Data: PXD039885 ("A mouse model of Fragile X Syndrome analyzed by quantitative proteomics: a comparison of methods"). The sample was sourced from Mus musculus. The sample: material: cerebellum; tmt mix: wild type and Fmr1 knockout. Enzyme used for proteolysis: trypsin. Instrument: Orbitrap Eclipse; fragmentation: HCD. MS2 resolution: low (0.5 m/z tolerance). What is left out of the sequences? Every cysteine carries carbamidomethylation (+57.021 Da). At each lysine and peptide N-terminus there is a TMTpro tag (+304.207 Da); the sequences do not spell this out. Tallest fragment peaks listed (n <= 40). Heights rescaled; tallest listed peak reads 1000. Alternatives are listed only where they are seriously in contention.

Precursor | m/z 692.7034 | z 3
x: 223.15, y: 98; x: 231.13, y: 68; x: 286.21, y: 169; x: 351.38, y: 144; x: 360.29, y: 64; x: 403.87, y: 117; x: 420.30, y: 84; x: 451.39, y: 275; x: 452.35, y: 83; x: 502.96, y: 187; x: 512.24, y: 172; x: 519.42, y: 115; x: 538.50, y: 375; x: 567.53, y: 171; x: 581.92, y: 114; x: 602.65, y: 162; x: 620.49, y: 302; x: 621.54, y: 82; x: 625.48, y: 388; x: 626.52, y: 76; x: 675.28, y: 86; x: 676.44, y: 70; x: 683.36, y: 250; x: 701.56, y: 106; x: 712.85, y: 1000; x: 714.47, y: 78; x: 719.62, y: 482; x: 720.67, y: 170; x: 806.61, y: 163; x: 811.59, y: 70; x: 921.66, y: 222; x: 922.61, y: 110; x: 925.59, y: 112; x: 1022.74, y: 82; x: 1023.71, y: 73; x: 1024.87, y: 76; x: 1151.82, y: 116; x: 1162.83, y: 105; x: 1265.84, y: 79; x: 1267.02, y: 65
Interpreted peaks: [(451.39, "y1 +K"), (538.50, "y2 +S"), (625.48, "y3 +S"), (811.59, "y5 +VS"), (925.59, "y6 +N"), (420.30, "b1 +D"), (519.42, "b2 +V"), (620.49, "b3 +T"), (719.62, "b4 +V"), (360.29, "b4²⁺"), (806.61, "b5 +S"), (403.87, "b5²⁺"), (921.66, "b6 +D"), (1022.74, "b7 +T"), (512.24, "b7²⁺"), (1151.82, "b8 +E"), (1265.84, "b9 +N"), (701.56, "b4-H2O"), (502.96, "b7-H2O²⁺"), (567.53, "b8-H2O²⁺"), (452.35, "y1 iso1"), (621.54, "b3 iso1"), (626.52, "y3 iso1"), (720.67, "b4 iso1"), (922.61, "b6 iso1"), (1267.02, "b9 iso1")]
Call: DVTVSDTENVSSSK 0.99
PTMs: only the fixed ones; Elemental formula: C74[13C]14H148N18[15N]4O34; Calculated monoisotopic mass: 2075.0879 Da; Share of listed intensity explained: 63%; Backbone bonds with an ion: 12 of 13; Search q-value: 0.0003